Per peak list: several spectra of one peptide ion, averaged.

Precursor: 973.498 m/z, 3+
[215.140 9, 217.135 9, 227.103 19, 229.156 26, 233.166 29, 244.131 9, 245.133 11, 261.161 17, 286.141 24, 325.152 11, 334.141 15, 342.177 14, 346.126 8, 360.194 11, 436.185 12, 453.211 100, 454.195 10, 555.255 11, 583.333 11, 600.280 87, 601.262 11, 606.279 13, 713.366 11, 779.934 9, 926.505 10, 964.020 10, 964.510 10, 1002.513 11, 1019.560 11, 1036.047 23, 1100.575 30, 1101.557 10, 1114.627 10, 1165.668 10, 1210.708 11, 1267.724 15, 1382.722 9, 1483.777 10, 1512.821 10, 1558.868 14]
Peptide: FLETDIPVFGIC(+305.07)LGHQLLALASGAK
Match confidence: 60%
Marked peaks:
[215.140 9 none, 217.135 9 none, 227.103 19 none, 229.156 26 none, 233.166 29 a2, 244.131 9 none, 245.133 11 none, 261.161 17 b2, 286.141 24 none, 325.152 11 none, 334.141 15 none, 342.177 14 none, 346.126 8 none, 360.194 11 none, 436.185 12 none, 453.211 100 none, 454.195 10 none, 555.255 11 none, 583.333 11 y12 2+, 600.280 87 none, 601.262 11 none, 606.279 13 b5, 713.366 11 none, 779.934 9 none, 926.505 10 none, 964.020 10 none, 964.510 10 none, 1002.513 11 y17 2+, 1019.560 11 none, 1036.047 23 none, 1100.575 30 y19 2+, 1101.557 10 b10-H2O, 1114.627 10 none, 1165.668 10 y12, 1210.708 11 none, 1267.724 15 none, 1382.722 9 none, 1483.777 10 none, 1512.821 10 none, 1558.868 14 none]

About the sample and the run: The analysed material came from Escherichia coli. The technique used to fragment the peptides was HCD.